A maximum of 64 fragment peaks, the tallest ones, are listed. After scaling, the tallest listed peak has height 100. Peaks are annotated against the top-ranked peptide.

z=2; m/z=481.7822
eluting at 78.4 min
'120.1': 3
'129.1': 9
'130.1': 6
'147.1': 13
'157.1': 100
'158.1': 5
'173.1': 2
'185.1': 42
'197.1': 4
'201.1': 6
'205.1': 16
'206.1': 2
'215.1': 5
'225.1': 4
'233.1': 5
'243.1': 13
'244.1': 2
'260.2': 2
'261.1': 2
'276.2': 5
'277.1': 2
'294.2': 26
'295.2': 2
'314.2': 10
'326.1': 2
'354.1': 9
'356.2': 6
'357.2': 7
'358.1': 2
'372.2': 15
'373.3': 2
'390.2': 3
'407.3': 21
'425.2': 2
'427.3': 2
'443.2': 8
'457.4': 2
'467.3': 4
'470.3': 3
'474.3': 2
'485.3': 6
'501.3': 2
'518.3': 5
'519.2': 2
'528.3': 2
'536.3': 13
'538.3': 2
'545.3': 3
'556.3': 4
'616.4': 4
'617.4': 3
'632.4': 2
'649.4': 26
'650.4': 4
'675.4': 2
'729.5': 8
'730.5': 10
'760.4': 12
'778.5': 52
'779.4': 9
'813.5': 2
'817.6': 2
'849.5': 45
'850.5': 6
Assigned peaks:
147.1,y1+
294.2,y2+
407.3,y3+
536.3,y4+
649.4,y5+
778.5,y6+
849.5,y7+
185.1,b2+
314.2,b3+
427.3,b4+
556.3,b5+
129.1,y1-H2O+
276.2,y2-H2O+
518.3,y4-H2O+
632.4,y5-NH3+
760.4,y6-H2O+
538.3,b5-H2O+
157.1,a2+
120.1,Imm-F
650.4,y5+ iso1
779.4,y6+ iso1
850.5,y7+ iso1
Proposed peptide: LAELELFK
Estimated probability: 99%
Also possible: none close
Calculated mass: 961.5484 Da
Bond coverage: 7 of 7
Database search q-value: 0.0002

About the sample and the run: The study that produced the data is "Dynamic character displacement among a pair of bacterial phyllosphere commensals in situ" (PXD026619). Species in the dataset: Rhizobium sp. Leaf68 and Sphingomonas sp. Leaf257. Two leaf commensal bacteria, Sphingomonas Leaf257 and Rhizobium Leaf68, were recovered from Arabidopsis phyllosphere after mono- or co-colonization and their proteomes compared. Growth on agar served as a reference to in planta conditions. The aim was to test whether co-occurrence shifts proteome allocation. Protease: trypsin. MS/MS on Orbitrap Fusion, fragmentation by HCD. Expect fragment mass errors of up to 0.5 m/z.